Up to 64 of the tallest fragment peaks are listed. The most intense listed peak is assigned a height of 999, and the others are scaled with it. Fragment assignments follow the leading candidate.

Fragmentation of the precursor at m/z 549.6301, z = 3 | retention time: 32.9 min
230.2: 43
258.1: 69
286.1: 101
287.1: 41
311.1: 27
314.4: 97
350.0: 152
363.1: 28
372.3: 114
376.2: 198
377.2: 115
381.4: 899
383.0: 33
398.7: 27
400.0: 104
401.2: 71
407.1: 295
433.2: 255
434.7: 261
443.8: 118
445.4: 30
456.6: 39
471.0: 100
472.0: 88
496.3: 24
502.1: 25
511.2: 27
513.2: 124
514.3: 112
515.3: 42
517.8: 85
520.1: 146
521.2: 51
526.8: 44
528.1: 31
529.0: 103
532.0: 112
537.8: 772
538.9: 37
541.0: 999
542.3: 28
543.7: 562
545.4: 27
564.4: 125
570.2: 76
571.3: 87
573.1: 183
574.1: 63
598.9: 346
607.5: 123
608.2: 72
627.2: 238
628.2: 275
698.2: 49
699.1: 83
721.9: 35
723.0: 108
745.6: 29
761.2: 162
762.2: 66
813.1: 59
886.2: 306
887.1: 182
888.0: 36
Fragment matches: 381.4 is y6²⁺, 537.8 is y9²⁺, 543.7 is parent-H2O³⁺, 598.9 is b12-H2O²⁺, 886.2 is b8, 434.7 is b8-H2O²⁺, 433.2 is y2, 627.2 is b13-H2O²⁺, 376.2 is y1, 573.1 is b5 or y10²⁺, 887.1 is b8 13C, 761.2 is y6, 520.1 is y3, 564.4 is b11²⁺ or y10-H2O²⁺, 607.5 is b12²⁺, 443.8 is b8²⁺, 762.2 is y6 13C, 521.2 is y3 13C
Sequence: (+229.16)-SGGAAPSEPGSSGK(+229.16)
Estimated confidence: 0.99
Not ruled out: -
Elemental formula: C63[13C]8H117N17[15N]2O25
Matched intensity: 53%
Bonds covered: 5 of 13
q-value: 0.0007
Protein match: Synaptotagmin-7 (Syt7, A0A498WGM0)
Position in protein: 157-170
Observed mass: 1645.868 Da
Order taken from the database: S1-A5, P6-E8, P9-S11

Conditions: Biological source: Mus musculus. The protein sample was treated with trypsin for digestion. Fragmentation by CID. MS2 resolution: low (0.5 m/z tolerance).